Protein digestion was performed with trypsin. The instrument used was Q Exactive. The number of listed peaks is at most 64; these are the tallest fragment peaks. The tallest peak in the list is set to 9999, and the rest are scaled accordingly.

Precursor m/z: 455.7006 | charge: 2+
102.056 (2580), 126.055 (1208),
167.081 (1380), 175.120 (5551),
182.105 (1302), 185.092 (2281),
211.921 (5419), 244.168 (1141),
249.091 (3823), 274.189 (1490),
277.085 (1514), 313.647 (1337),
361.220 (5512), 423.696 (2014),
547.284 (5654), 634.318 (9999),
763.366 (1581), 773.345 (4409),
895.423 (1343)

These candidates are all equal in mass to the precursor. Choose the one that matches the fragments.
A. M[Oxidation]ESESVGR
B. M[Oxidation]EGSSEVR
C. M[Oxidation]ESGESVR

M[Oxidation]ESGESVR (C).

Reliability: almost certain
Ion assignments:
- 102.056: immonium E
- 175.120: y1
- 249.091: a2
- 274.189: y2
- 277.085: b2
- 361.220: y3
- 547.284: y5
- 634.318: y6
- 763.366: y7